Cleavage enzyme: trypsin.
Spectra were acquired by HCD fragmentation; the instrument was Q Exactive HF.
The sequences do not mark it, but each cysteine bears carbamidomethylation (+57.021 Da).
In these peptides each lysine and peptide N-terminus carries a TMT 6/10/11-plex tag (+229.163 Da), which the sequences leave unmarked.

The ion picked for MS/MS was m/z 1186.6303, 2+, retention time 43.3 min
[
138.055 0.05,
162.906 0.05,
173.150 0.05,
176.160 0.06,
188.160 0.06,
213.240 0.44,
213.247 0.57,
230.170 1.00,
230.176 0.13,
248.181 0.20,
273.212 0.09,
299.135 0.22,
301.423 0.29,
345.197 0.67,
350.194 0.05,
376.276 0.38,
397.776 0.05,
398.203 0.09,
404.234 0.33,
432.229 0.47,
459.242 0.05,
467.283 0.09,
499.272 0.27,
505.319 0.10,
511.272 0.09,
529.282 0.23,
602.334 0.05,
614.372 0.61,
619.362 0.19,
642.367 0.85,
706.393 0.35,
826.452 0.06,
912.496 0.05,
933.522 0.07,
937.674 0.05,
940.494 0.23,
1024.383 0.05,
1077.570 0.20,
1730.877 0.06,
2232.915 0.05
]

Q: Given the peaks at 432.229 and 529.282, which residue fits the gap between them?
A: For a gap of 97.053, the match is proline (P), with residue mass 97.053.

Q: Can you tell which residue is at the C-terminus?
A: K (lysine).

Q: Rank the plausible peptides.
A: DSPLPSNVQQGSNISNEK - almost certain

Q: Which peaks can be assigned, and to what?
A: y1 = 376.276, y2 = 505.319, y3 = 619.362, y4 = 706.393, y6 = 933.522, y8 = 1077.570, y14 = 1730.877, b1 = 345.197, b2 = 432.229, b3 = 529.282, b4 = 642.367, b6 = 826.452, b7 = 940.494, y3-NH3 = 602.334, b3-H2O = 511.272, a2 = 404.234, a4 = 614.372, a7 = 912.496, internal PSN = 299.135, internal PSNV = 398.203, cleaved tag = 230.170